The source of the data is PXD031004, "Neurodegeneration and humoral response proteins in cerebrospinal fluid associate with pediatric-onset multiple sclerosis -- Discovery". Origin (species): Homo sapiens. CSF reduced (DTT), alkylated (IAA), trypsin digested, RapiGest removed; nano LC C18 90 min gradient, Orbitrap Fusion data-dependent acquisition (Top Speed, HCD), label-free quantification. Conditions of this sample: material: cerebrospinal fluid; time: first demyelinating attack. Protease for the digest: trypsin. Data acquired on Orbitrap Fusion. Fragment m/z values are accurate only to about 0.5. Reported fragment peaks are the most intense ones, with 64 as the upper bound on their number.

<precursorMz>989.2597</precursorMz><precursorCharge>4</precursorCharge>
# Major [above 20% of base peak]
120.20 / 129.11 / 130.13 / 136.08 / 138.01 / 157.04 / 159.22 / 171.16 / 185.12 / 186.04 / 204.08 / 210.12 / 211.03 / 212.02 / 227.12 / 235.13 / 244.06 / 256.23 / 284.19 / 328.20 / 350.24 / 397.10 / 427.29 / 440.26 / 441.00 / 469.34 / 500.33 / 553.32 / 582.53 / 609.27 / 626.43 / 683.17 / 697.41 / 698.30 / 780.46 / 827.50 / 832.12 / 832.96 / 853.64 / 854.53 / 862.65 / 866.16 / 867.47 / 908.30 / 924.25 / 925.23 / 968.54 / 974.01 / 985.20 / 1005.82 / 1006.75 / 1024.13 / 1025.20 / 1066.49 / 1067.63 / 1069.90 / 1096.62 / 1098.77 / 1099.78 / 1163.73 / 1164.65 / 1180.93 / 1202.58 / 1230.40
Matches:
* SPPSTPPPPPPPPGPPPAPYRPC(+57.02)AHLAFPPEPAPVNAGK (prob. 60%)
Precursor neutral mass: 3953.010 Da
Labelled peaks: y2 (204.08); y3^2+ (138.01); y20^2+ (1096.62); y22^2+ (1180.93); y28^3+ (968.54); b2 (185.12); y1-H2O (129.11); a2 (157.04); immonium F (120.20); immonium Y (136.08)